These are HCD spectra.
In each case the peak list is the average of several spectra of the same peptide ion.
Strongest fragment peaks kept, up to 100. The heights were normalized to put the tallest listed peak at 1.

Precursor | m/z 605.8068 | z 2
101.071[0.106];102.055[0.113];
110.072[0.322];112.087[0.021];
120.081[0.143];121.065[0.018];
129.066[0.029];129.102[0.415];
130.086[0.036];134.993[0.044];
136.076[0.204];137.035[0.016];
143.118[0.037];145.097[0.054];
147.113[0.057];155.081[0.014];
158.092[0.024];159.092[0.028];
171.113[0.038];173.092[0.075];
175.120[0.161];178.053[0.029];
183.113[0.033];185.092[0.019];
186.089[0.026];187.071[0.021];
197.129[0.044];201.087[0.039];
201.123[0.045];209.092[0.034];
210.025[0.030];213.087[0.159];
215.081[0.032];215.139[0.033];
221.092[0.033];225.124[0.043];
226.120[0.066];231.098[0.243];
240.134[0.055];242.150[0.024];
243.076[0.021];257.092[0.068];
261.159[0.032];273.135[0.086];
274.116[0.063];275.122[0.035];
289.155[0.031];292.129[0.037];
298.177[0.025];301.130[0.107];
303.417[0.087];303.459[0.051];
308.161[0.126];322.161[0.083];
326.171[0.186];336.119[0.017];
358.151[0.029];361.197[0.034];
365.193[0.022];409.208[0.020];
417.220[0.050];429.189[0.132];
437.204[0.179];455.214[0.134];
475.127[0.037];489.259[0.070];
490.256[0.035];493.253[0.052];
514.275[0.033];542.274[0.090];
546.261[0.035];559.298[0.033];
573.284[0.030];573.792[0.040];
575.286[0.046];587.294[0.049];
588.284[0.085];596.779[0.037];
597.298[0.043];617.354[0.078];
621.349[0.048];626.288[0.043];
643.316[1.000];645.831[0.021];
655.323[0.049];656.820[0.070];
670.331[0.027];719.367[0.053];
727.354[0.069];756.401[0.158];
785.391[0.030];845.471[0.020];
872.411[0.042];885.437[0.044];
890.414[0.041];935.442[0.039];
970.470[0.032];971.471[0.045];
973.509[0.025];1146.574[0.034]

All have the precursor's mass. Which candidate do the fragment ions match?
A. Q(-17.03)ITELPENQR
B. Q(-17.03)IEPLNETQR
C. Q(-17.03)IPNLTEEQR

A, Q(-17.03)ITELPENQR.

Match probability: 0.99
Identified fragments:
101.07,immonium Q
102.06,immonium E
112.09,immonium R-NH3
158.09,y1-NH3+
175.12,y1+
197.13,a2+
225.12,b2+
298.18,a3+
308.16,b3-H2O+
322.16,y5++
326.17,b3+
417.22,y3+
437.20,b4-H2O+
455.21,b4+
546.26,y4+
597.30,p-NH3++
626.29,y5-NH3+
643.32,y5+
756.40,y6+
885.44,y7+